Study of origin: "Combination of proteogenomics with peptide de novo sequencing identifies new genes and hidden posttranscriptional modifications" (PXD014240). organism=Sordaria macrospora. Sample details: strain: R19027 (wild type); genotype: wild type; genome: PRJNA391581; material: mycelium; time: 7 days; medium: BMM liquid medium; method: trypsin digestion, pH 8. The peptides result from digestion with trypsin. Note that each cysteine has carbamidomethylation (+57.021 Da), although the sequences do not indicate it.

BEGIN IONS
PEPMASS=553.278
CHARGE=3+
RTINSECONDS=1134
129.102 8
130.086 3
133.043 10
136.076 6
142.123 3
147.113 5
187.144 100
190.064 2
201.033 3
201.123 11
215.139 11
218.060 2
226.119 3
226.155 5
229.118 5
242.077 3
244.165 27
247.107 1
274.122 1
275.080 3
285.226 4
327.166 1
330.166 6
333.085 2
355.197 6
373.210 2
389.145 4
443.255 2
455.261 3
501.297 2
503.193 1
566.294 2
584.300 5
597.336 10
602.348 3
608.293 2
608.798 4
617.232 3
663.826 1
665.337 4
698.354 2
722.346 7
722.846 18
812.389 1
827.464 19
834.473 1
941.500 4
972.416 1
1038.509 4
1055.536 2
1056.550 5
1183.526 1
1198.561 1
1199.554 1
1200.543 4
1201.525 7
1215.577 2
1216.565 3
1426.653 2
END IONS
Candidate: TIDLCNNPQTKEPK
Estimated confidence: 99%
Calculated mass: 1656.8141 Da | Backbone bonds with an ion: 11 of 13 | Source protein: UDP-glucose:glycoprotein glucosyltransferase (SMACR_03536, A0A8S9A3Y6) | Residues: 1429-1442 | Precursor neutral mass: 1656.812 Da | Residues the ladder does not order: T1-I2, P8-Q9
Matched peaks: 187.144: a2, 244.165: y2, 827.464: y7, 215.139: b2, 201.123: internal-ID-28, 133.043: Imm-C(cam), 129.102: y1-18, 722.346: y12^2, 330.166: b3, 355.197: y3-18, 226.155: y2-18, 229.118: internal-ID, 584.300: internal-PQTKE, 147.113: y1, 941.500: y8, 1038.509: y9-17, 389.145: internal-DLC, 275.080: internal-CN, 455.261: internal-PQTK, 226.119: internal-PQ, 602.348: y5, 130.086: y1-17, 1055.536: y9, 1215.577: y10, 608.293: y10^2, 501.297: y4, 1426.653: y12-17, 443.255: b4, 373.210: y3, 274.122: internal-LC, 327.166: internal-PQT, 1199.554: y10-17 isotope, 1198.561: y10-17, 503.193: internal-DLCN